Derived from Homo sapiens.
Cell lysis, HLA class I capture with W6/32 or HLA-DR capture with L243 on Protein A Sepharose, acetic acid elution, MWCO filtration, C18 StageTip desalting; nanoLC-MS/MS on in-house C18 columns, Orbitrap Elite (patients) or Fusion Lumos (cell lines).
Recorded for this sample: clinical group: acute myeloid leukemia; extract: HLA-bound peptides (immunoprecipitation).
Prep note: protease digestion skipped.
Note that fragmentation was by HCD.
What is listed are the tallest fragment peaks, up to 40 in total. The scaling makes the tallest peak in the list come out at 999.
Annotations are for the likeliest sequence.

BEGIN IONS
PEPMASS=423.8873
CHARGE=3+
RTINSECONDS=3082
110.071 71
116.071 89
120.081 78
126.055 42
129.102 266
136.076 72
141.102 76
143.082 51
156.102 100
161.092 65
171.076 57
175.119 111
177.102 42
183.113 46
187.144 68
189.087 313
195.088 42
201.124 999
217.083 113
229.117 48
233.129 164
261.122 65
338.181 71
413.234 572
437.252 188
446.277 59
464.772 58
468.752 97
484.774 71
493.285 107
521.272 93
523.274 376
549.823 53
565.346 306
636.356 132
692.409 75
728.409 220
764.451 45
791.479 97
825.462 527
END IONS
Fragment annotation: Imm-Y at 136.076 | y1+ at 175.119 | internal SE-CO at 189.087 | a2+ at 201.124 | internal SE at 217.083 | b2+ at 229.117 | internal PY-CO at 233.129 | internal PY at 261.122 | y2+ at 338.181 | y6++ at 413.234 | y3+ at 437.252 | y7-H2O++ at 468.752 | y8++ at 521.272 | y4+ at 565.346 | y5+ at 728.409 | y6+ at 825.462
ID: DISEPYKVYR - very strong, 99%
Monoisotopic mass: 1268.6401 Da | Share of listed intensity explained: 65% | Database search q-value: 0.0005 | From protein: Interferon regulatory factor 8 (IRF8, Q02556) | Species: Homo sapiens | Observed mass: 1268.640 Da